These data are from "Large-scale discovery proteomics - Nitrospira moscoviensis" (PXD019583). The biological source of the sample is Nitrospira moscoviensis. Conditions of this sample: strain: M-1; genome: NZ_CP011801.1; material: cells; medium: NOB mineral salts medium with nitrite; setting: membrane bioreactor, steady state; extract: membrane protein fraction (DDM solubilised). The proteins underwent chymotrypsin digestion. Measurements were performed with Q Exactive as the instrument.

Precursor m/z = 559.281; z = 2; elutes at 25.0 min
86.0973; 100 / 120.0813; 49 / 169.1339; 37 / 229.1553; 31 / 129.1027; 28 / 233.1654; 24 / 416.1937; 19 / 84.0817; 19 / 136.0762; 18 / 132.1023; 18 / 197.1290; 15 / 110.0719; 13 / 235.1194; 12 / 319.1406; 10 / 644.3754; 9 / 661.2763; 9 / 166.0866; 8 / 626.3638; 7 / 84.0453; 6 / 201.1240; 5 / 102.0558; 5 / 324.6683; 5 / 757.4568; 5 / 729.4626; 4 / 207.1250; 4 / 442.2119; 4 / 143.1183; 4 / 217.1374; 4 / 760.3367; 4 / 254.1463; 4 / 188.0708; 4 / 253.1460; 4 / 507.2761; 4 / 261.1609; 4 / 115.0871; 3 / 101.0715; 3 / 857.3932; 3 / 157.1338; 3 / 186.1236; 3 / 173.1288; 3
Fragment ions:
319.1406 y(2)
416.1937 y(3)
661.2763 y(5)
760.3367 y(6)
857.3932 y(7)
261.1609 b(2)
233.1654 a(2)
169.1339 internal-PV-28
197.1290 internal-PV
207.1250 internal-PH-28
235.1194 internal-PH
442.2119 internal-PVMN
86.0973 imm(L/I)
110.0719 imm(H)
120.0813 imm(F)
136.0762 imm(Y)
Candidates:
1) FLPVMNPHY [0.99]
Modified residues: none
Formula: C54H76N12O12S
Theoretical neutral mass: 1116.5426 Da
Intensity explained: 63%
Cleavages seen: 5 of 8
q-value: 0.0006
Source protein: Rhamnogalacturonan lyase domain-containing protein (NITMOv2_3655, A0A0K2GHF5)
Residues: 204-212
Stretches of unproven order: F1-L2, M5-N6, H8-Y9